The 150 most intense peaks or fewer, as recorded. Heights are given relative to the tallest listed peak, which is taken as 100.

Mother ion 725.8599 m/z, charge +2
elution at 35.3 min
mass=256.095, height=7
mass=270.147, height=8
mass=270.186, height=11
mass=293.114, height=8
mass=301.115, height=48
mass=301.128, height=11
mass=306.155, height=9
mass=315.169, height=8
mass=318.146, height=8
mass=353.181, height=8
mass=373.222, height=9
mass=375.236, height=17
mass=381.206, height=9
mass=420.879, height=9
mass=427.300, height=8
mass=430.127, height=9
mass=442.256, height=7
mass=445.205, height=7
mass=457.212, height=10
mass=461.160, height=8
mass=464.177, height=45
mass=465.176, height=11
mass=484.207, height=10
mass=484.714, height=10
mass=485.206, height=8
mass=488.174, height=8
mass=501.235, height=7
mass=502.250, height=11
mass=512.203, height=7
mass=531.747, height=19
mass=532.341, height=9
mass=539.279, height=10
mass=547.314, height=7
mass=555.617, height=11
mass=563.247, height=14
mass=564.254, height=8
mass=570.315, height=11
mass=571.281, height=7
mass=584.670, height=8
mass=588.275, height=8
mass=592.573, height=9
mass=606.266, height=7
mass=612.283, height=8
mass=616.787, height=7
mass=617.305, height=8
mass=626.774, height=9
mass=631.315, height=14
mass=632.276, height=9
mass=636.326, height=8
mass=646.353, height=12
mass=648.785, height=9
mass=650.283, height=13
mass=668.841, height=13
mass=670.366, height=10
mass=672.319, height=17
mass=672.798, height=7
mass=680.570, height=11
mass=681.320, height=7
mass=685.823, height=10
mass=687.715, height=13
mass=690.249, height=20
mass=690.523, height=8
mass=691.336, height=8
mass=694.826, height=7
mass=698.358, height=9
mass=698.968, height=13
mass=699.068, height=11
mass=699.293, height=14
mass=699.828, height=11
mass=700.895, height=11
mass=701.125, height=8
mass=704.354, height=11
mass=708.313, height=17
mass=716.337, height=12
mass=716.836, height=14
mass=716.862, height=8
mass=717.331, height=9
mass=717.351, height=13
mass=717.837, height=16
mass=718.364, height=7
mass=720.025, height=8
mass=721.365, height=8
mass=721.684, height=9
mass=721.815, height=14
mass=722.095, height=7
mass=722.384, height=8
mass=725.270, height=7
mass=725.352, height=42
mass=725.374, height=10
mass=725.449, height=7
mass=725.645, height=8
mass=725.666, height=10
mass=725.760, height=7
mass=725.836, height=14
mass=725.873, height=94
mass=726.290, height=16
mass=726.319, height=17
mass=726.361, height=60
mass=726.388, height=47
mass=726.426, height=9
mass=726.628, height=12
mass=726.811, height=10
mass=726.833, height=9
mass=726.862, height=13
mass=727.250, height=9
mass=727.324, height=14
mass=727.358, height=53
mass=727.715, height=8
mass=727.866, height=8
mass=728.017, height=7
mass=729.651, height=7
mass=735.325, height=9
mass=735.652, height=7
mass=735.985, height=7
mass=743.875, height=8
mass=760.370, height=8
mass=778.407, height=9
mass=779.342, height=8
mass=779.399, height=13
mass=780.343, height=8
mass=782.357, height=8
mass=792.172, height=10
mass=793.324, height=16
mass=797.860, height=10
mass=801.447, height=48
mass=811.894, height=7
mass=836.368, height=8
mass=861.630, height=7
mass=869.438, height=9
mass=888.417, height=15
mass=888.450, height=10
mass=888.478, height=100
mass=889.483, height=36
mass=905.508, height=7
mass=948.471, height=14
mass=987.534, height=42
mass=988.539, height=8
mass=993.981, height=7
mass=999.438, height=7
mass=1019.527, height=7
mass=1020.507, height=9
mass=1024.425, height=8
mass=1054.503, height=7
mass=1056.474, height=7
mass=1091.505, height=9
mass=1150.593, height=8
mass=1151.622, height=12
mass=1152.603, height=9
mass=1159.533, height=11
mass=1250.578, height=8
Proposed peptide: [Carbamidomethyl]-DQYVSPETVTVR
Reliability: 0.35
Not ruled out: anything else, probability 0.65
Peak labels:
301.115 → b2+
375.236 → y3+
464.177 → b3+
465.176 → b3+ isotope
563.247 → b4+
564.254 → b4+ isotope
650.283 → b5+
716.862 → precursor-H2O++
717.351 → precursor-NH3++
801.447 → y7+
888.478 → y8+
889.483 → y8+ isotope
1159.533 → b10-H2O+

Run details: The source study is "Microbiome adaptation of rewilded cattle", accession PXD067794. organism=Bos taurus. Sample details: material: feces; setting: rewilded free-ranging herd, forest and coastal foraging; extract: microbial cell protein, in-gel tryptic digest. Proteins were subjected to digestion with trypsin. Instrument for these spectra: timsTOF Pro.